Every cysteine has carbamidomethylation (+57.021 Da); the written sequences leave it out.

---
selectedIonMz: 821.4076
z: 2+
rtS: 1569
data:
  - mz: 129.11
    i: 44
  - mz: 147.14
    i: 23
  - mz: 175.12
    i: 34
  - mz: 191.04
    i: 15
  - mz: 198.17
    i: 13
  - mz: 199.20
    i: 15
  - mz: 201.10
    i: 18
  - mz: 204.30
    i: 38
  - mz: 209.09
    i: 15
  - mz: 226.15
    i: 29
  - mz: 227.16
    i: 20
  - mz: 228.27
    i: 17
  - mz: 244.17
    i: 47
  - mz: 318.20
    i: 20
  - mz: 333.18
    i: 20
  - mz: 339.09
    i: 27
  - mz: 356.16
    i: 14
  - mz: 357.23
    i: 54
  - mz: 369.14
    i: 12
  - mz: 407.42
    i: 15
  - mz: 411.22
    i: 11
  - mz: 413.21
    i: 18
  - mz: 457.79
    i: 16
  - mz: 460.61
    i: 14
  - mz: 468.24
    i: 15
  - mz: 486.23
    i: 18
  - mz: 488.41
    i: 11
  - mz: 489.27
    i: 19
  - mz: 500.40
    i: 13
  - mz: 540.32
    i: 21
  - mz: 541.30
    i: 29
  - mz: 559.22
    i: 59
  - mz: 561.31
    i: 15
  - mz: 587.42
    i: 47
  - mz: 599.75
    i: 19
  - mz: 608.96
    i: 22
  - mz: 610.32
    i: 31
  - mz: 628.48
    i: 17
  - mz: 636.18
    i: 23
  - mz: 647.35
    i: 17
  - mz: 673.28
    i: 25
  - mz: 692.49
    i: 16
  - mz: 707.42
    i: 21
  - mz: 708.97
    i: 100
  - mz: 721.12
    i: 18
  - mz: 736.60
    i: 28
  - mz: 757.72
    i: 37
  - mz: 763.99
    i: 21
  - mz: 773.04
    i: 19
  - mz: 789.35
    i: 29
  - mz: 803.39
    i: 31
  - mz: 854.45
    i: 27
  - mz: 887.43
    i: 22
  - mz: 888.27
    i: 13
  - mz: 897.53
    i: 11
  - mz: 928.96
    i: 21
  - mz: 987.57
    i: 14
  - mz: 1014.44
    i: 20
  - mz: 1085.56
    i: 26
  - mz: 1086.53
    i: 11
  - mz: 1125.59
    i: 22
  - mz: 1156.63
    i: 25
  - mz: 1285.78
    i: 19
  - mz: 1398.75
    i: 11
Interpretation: DKIEAAVNQNPEEGK
How sure: almost certain, 99%
Molecular formula: C68H112N20O27 | Calculated monoisotopic mass: 1640.8006 Da | Intensity explained: 40% | Bonds covered: 11 of 14 | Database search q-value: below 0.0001 | Organism: Mycolicibacterium smegmatis | Residues whose order the peaks leave open: V7-Q9, P11-E12
Labelled peaks:
* 147.14 = y1+
* 204.30 = y2+
* 333.18 = y3+
* 559.22 = y5+
* 673.28 = y6+
* 1014.44 = y9+
* 1085.56 = y10+
* 1156.63 = y11+
* 1285.78 = y12+
* 1398.75 = y13+
* 763.99 = y14++
* 244.17 = b2+
* 357.23 = b3+
* 486.23 = b4+
* 628.48 = b6+
* 129.11 = y1-H2O+
* 541.30 = y5-H2O+
* 226.15 = b2-H2O+
* 468.24 = b4-H2O+
* 540.32 = b5-NH3+
* 610.32 = b6-H2O+
* 1086.53 = y10+ isotope

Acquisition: Sampled organism(s): Mycolicibacterium smegmatis. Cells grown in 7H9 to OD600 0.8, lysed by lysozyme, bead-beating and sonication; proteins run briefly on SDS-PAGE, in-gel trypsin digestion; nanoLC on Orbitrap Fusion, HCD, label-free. Experimental condition: material: whole cells; medium: Middlebrook 7H9; time: mid-exponential phase (OD600 0.8); genotype: wild type. Digestion protease: trypsin. Instrument of acquisition: Orbitrap Fusion. Expect fragment mass errors of up to 0.5 m/z.